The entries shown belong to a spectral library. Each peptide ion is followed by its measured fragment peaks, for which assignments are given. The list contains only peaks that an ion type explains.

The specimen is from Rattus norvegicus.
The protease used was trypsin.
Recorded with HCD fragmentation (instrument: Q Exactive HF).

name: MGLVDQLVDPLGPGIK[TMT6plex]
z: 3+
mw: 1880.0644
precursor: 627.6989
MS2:
{104.05, 62} <immonium M>;{155.08, 243} <GP internal>;{183.15, 190} <PL-CO internal>;{185.09, 41} <DP-CO internal>;{189.07, 75} <b2>
{211.14, 71} <PL internal>;{212.10, 124} <GPG internal>;{213.09, 44} <DP internal>;{230.17, 273} <tag ion>;{244.09, 85} <DQ internal>
{268.17, 105} <PLG internal>;{302.15, 181} <b3>;{322.22, 466} <y4++>;{325.19, 52} <LGPG internal>;{350.73, 74} <y5++>
{357.18, 81} <DQL internal>;{373.23, 41} <a4>;{376.28, 999} <y1>;{401.23, 42} <b4>;{455.80, 72} <y7++>
{456.24, 61} <LVDQ internal>;{489.36, 287} <y2>;{516.25, 47} <b5>;{546.38, 534} <y3>;{643.44, 500} <y4>
{644.31, 69} <b6>;{700.46, 509} <y5>;{757.39, 125} <b7>;{910.60, 44} <y7>;{971.49, 113} <b9>
{1025.62, 50} <y8>
$$$$
Estimated probability: 0.99

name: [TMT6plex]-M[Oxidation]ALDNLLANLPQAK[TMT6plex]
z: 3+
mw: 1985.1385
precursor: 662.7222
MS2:
{101.07, 94} <immonium Q>;{104.05, 123} <immonium M>;{230.17, 748} <tag ion>;{299.17, 64} <LAN internal>;{336.72, 237} <y4++>
{376.28, 999} <y1>;{447.32, 262} <y2>;{575.37, 122} <y3>;{672.43, 948} <y4>;{676.36, 81} <b4>
{790.39, 289} <b5>;{903.49, 365} <b6>
$$$$
Estimated probability: 0.99

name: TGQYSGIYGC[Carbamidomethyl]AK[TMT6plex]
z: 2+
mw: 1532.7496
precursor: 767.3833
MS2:
{101.07, 365} <immonium Q>;{136.08, 76} <immonium Y>;{159.08, 112} <b2>;{186.09, 66} <GQ internal>;{230.17, 275} <tag ion>
{258.15, 35} <SGI internal>;{269.13, 34} <b3-H2O>;{287.14, 429} <b3>;{290.11, 48} <YSG-H2O internal>;{292.13, 41} <QY internal>
{308.13, 36} <YSG internal>;{376.28, 237} <y1>;{422.21, 55} <a4>;{447.31, 192} <y2>;{450.20, 60} <b4>
{537.23, 178} <b5>;{576.24, 69} <b6-H2O>;{594.25, 56} <b6>;{607.35, 194} <y3>;{664.37, 759} <y4>
{679.34, 57} <y10-H2O++>;{689.33, 52} <b7-H2O>;{707.34, 74} <b7>;{827.43, 999} <y5>;{940.51, 109} <y6>
{997.54, 388} <y7>;{1084.57, 361} <y8>;{1247.63, 124} <y9>
$$$$
Estimated probability: 0.99

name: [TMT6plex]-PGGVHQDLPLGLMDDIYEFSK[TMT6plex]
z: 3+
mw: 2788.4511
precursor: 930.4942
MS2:
{110.07, 52} <immonium H>;{136.08, 63} <immonium Y>;{183.15, 123} <LP-CO internal>;{211.14, 54} <LP internal>;{230.17, 224} <tag ion>
{268.17, 189} <PLG internal>;{293.12, 49} <YE internal>;{339.20, 57} <b5++>;{376.28, 315} <y1>;{381.25, 102} <LPLG internal>
{403.23, 111} <b6++>;{460.74, 999} <b7++>;{463.31, 412} <y2>;{517.29, 980} <b8++>;{540.34, 162} <b4>
{565.81, 331} <b9++>;{610.38, 543} <y3>;{622.36, 222} <b10++>;{650.87, 475} <b11++>;{677.40, 197} <b5>
{707.41, 274} <b12++>;{721.41, 58} <y4-H2O>;{739.42, 560} <y4>;{772.93, 52} <b13++>;{805.46, 86} <b6>
{830.44, 138} <b14++>;{878.96, 167} <y13++>;{887.96, 563} <b15++>;{902.48, 966} <y5>;{920.48, 476} <b7>
{944.49, 57} <b16++>;{945.00, 114} <b16++ isotope>;{1015.57, 230} <y6>;{1033.57, 822} <b8>;{1243.70, 73} <b10>
{1245.62, 323} <y8>;{1376.67, 253} <y9>;{1489.74, 66} <y10>;{1546.77, 170} <y11>;{1756.91, 135} <y13>
$$$$
Estimated probability: 0.99